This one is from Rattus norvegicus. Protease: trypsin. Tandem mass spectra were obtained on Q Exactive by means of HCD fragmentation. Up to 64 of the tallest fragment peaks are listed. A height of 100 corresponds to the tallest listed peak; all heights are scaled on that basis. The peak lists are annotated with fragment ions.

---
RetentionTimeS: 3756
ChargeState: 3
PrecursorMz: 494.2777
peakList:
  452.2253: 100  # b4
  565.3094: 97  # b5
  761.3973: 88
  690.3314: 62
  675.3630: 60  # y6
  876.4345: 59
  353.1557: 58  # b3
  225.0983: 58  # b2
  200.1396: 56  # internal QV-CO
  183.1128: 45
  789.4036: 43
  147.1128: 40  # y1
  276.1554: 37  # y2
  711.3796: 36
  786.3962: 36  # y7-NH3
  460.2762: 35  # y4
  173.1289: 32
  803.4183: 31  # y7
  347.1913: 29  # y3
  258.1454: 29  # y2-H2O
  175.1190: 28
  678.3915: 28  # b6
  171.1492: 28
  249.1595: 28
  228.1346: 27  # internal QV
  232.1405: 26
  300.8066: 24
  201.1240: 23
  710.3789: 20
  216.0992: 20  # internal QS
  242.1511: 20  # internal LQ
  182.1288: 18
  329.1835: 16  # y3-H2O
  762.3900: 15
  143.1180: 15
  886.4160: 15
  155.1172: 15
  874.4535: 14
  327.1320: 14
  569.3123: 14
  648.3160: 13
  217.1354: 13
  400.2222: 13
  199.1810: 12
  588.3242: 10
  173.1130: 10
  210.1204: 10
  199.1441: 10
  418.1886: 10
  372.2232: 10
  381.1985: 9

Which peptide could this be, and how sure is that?
SHQVLLQSQLAEK
Estimated probability: 99%
Could also be: nothing close

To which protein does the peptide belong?
General vesicular transport factor p115 (Uso1, P41542), residues 744 to 756.

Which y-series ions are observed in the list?
y1, y2, y3, y4, y6 and y7.